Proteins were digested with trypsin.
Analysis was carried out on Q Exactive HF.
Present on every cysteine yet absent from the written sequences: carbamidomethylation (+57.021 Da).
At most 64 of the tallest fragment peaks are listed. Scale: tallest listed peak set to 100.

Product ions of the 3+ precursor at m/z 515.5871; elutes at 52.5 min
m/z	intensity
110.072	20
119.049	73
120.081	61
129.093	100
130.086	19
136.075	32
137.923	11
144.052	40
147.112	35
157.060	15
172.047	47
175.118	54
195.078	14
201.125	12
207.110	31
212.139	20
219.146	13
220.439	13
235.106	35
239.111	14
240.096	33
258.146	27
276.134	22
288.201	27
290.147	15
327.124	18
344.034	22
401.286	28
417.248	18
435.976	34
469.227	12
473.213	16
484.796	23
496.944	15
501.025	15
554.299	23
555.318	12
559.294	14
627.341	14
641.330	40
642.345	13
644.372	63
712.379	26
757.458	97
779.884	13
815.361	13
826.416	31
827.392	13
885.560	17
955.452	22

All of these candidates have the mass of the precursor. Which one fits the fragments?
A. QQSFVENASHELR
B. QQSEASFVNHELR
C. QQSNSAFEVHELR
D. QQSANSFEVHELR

The answer is A. How many b and y ions match? 8 for A, 4 for B, 4 for C and 4 for D.

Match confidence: confident, 99%
Assignments: imm(F) = 120.081, y1 = 175.118, y5 = 641.330, b2-NH3 = 240.096, y7 = 826.416, y2 = 288.201, y6 = 712.379, y4 = 554.299, y8 = 955.452, imm(H) = 110.072, y3 = 417.248, b3-NH3 = 327.124, b4-H2O = 473.213, b2-H2O = 239.111, b7-H2O = 815.361, y8-H2O²⁺ = 469.227